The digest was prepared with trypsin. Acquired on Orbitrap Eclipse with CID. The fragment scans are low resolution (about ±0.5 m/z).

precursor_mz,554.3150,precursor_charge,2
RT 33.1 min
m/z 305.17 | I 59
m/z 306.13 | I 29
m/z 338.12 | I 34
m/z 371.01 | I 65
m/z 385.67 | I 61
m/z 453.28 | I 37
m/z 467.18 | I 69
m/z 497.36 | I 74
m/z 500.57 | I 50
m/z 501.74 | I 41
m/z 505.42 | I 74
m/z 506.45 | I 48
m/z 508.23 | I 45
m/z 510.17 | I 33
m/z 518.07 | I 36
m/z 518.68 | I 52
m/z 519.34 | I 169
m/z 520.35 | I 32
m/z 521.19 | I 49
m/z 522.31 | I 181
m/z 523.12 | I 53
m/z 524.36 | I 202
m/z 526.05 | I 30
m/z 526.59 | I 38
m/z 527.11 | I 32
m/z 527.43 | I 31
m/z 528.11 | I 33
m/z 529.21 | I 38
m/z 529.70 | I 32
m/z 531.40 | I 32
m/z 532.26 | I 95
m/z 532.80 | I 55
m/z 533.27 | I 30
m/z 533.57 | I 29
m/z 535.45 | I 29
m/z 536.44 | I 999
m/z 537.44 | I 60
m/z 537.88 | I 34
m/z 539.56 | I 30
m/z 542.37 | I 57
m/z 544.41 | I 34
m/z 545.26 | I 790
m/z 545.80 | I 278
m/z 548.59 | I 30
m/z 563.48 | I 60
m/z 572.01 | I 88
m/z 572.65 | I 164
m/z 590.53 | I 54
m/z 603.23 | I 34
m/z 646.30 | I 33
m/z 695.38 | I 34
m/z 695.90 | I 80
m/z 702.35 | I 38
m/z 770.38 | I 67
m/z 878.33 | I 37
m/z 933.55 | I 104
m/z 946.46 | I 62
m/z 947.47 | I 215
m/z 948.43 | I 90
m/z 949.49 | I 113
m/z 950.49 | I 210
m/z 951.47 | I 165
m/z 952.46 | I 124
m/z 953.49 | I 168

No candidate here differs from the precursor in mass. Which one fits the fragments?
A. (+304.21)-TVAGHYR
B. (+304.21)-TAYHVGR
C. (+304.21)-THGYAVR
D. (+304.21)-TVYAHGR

Final answer: A, (+304.21)-TVAGHYR. b and y ions matched to peaks: 9 for A, 3 for B, 4 for C and 5 for D.

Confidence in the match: probable, 95%
Assigned peaks: y2 = 338.12, b2 = 505.42, y4 = 532.26, p-H2O^2+ = 545.26, y5 = 603.23, y6 = 702.35, b5 = 770.38, b6 = 933.55